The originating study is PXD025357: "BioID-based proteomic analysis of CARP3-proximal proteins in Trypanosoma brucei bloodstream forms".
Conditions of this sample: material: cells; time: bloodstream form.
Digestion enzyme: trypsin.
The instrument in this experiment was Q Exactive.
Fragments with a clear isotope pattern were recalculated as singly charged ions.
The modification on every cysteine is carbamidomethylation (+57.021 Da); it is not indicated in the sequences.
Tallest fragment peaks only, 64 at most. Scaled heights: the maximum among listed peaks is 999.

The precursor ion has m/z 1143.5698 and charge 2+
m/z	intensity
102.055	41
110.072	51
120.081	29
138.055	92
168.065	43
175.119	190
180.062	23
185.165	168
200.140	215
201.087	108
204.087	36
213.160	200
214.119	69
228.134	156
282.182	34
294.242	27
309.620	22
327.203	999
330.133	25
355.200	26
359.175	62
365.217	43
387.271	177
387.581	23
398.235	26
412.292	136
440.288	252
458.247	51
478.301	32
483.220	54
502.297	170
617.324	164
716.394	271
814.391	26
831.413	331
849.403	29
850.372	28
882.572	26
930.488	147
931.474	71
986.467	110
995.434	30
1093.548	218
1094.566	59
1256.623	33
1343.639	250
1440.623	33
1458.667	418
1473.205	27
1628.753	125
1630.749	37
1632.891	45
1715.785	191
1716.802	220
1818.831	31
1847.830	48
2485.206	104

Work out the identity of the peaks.
y1 175.119 | a2 185.165 | internal-NL-CO 200.140 | b2 213.160 | internal-VN 214.119 | internal-NL 228.134 | b3 327.203 | internal-NLM 359.175 | y3 387.271 | a4 412.292 | b4 440.288 | y4 502.297 | y5 617.324 | y6 716.394 | y7-NH3 814.391 | y7 831.413 | y15-H2O^2+ 849.403 | y8 930.488 | y9 1093.548 | y10 1256.623 | y11 1343.639 | y12 1458.667 | y14 1628.753 | y15 1715.785 | y15 isotope 1716.802

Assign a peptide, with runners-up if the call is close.
IVNLMSGIDSYYVDVDDLVR
ID confidence: very strong

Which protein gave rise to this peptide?
Ribonucleoside-diphosphate reductase large subunit (RNR1, O15909), residues 27 to 46.

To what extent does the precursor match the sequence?
The m/z should be 1143.5698 in theory, so the error is 0.0 ppm.

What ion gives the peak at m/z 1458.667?
Peak m/z 1458.667 -> y12: the last 12 residues (DSYYVDVDDLVR), charge 1+.